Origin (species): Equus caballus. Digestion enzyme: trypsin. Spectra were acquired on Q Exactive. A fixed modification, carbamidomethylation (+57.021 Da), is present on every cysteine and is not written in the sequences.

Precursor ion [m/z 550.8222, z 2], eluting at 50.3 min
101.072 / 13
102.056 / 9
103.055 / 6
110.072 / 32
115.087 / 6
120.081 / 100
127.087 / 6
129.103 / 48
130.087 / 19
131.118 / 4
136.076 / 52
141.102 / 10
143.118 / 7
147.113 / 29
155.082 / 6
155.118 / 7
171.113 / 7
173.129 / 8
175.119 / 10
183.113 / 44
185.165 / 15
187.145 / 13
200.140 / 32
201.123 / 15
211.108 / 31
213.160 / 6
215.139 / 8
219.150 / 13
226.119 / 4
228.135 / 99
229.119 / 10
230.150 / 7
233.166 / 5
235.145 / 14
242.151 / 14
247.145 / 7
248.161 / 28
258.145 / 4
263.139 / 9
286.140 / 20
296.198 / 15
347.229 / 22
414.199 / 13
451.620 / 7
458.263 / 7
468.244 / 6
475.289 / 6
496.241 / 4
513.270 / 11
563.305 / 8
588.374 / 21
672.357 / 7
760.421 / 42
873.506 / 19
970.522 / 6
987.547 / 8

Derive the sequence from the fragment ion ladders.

Precursor m/z = 550.8222, charge = 2+, neutral mass = 1099.630 Da.

y series, reading in from the C-terminus, initial value water plus a proton (19.018):
y1 147.113: +128.095 = K
y2 248.161: +101.048 = T
y3 347.229: +99.068 = V
y4 475.289: +128.060 = Q
y5 588.374: +113.085 = L/I
y7 760.421: +172.047 = a gap, perhaps D + G
y8 873.506: +113.085 = L/I
y9 987.547: +114.041 = N
Spacing between the final y ion and MH+: 113.09 = L/I

b ladder from the N-terminus, baseline proton = 1.007:
b2 228.135: +227.128 = a gap, perhaps A + R, or L/I + N, or Q + V
b? 513.270: +285.135 = a gap, perhaps E + R, or V + W

Reading, N- to C-terminus: LNL[172.047]LQVTK (unresolved stretches are given as masses). Each L may be isoleucine.

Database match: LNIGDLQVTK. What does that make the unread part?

GD accounts for the 172.047 gap (calc. 172.048).
The peptide's calculated mass is 1099.624 Da.

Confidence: near certain
Interpreted peaks: 101.072 immonium Q; 129.103 y_1-H2O; 130.087 y_1-NH3; 147.113 y_1; 200.140 a_2; 211.108 b_2-NH3; 228.135 b_2; 230.150 y_2-H2O; 248.161 y_2; 286.140 int IGD; 347.229 y_3; 414.199 int GDLQ; 458.263 y_4-NH3; 475.289 y_4; 496.241 b_5-NH3; 513.270 b_5; 588.374 y_5; 760.421 y_7; 873.506 y_8; 970.522 y_9-NH3; 987.547 y_9